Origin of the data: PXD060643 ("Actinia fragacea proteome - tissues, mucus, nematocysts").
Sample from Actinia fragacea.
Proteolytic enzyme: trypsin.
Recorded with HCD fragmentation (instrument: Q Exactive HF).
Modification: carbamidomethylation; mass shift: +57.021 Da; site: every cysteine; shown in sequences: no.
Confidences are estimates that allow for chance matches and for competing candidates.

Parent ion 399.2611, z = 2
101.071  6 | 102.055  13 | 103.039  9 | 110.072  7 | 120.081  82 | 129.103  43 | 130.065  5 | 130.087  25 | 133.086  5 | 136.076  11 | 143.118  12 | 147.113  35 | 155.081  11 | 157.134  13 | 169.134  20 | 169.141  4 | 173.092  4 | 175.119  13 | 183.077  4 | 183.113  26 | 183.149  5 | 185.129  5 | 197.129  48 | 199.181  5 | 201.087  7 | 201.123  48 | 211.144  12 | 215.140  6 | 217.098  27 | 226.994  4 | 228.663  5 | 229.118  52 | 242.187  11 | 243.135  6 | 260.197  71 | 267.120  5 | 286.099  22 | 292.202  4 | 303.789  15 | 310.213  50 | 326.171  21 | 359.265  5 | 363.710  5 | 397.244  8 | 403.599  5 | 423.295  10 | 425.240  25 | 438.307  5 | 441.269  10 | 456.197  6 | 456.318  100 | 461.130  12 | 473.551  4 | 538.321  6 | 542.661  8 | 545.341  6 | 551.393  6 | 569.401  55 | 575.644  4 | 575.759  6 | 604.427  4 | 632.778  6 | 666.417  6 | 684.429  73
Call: LDLPVLK (very strong)
Mods: none
Chemical formula: C38H68N8O10
Precursor error: +2.3 ppm
Share of listed intensity explained: 64%
Bond coverage: 6 of 6
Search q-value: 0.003
Termini: one end was not made by the enzyme
Peak identities:
101.071  6 (?) | 102.055  13 (?) | 103.039  9 (?) | 110.072  7 (?) | 120.081  82 (?) | 129.103  43 (y1-H2O+) | 130.065  5 (?) | 130.087  25 (y1-NH3+) | 133.086  5 (?) | 136.076  11 (?) | 143.118  12 (?) | 147.113  35 (y1+) | 155.081  11 (?) | 157.134  13 (?) | 169.134  20 (int. PV-CO) | 169.141  4 (?) | 173.092  4 (?) | 175.119  13 (?) | 183.077  4 (?) | 183.113  26 (?) | 183.149  5 (int. LP-CO) | 185.129  5 (?) | 197.129  48 (int. PV) | 199.181  5 (?) | 201.087  7 (?) | 201.123  48 (a2+) | 211.144  12 (int. LP) | 215.140  6 (?) | 217.098  27 (?) | 226.994  4 (?) | 228.663  5 (y4++) | 229.118  52 (b2+) | 242.187  11 (y2-H2O+) | 243.135  6 (?) | 260.197  71 (y2+) | 267.120  5 (?) | 286.099  22 (?) | 292.202  4 (?) | 303.789  15 (?) | 310.213  50 (int. LPV) | 326.171  21 (int. DLP) | 359.265  5 (y3+) | 363.710  5 (?) | 397.244  8 (?) | 403.599  5 (?) | 423.295  10 (int. LPVL) | 425.240  25 (int. DLPV) | 438.307  5 (y4-H2O+) | 441.269  10 (?) | 456.197  6 (?) | 456.318  100 (y4+) | 461.130  12 (?) | 473.551  4 (?) | 538.321  6 (b5+) | 542.661  8 (?) | 545.341  6 (?) | 551.393  6 (?) | 569.401  55 (y5+) | 575.644  4 (?) | 575.759  6 (?) | 604.427  4 (?) | 632.778  6 (?) | 666.417  6 (y6-H2O+) | 684.429  73 (y6+)